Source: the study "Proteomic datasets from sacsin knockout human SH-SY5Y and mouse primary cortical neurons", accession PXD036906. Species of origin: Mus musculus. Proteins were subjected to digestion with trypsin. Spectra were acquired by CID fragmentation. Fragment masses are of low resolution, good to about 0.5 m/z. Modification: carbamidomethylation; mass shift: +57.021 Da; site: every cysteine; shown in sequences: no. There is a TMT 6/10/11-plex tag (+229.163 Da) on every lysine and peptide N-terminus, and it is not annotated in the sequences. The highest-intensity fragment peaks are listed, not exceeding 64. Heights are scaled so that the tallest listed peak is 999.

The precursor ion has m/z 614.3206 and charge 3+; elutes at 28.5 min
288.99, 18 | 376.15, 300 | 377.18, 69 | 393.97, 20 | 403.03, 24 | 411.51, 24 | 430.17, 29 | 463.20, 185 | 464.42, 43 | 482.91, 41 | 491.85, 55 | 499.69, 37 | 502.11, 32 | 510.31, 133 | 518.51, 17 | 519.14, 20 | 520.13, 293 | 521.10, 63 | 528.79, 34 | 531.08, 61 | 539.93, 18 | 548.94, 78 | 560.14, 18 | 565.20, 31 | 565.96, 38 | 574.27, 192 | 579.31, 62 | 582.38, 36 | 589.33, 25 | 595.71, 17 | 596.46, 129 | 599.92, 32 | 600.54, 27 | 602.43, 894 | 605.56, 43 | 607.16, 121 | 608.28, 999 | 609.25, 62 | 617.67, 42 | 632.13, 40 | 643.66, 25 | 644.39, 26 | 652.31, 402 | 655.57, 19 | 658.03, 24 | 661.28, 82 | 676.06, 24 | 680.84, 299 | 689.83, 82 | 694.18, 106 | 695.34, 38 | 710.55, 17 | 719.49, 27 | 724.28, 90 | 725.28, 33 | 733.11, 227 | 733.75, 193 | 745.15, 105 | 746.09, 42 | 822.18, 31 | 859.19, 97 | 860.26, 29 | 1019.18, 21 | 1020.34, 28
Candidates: {"ETATLNCQSSGSK": 0.99}
Calculated monoisotopic mass: 1839.9402 Da
Error: -0.1 ppm
Share of listed intensity explained: 65%
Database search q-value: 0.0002
Protein: Cell adhesion molecule 3 (Cadm3, Q99N28)
Observed mass: 1839.940 Da
Order not fixed by the main ion series: E1-A3
Fragment ions: 376.15 y(1), 463.20 y(2), 520.13 y(3), 607.16 y(4), 694.18 y(5), 822.18 y(6), 411.51 y(6)(2+), 531.08 b(3), 632.13 b(4), 745.15 b(5), 859.19 b(6), 430.17 b(6)(2+), 510.31 b(7)(2+), 574.27 b(8)(2+), 617.67 b(9)(2+), 661.28 b(10)(2+), 689.83 b(11)(2+), 733.11 b(12)(2+), 502.11 y(3)-H2O, 652.31 b(10)-H2O(2+), 680.84 b(11)-H2O(2+), 724.28 b(12)-H2O(2+), 608.28 prec-H2O(3+), 377.18 y(1) iso1, 521.10 y(3) iso1, 695.34 y(5) iso1, 746.09 b(5) iso1, 860.26 b(6) iso1